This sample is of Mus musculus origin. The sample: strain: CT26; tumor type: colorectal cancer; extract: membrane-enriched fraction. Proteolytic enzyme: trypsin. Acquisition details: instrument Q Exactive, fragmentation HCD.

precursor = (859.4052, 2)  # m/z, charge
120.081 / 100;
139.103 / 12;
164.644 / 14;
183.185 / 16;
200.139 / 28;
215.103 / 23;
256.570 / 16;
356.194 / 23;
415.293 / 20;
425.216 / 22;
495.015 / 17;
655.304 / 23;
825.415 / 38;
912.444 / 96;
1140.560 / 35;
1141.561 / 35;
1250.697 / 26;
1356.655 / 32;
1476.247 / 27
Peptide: VDFSEDLSGLTEMFK
P(correct): 99%
Formula: C76H116N16O27S
Calculated mass: 1716.7917 Da
Mass error: +2.4 ppm
Matched intensity: 67%
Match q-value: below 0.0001
Protein: Proliferation marker protein Ki-67 (Mki67, E9PVX6)
Protein positions: 686-700
Neutral mass: 1716.796 Da
Order not shown by the fragments: V1-D2, S4-E5, D6-L7, G9-L10, T11-E12, M13-K15
What each peak is: 120.08: imm(F), 215.10: b2, 425.22: y3, 655.30: y5, 825.42: y7, 912.44: y8, 1140.56: y10, 1141.56: y10 13C, 1356.66: y12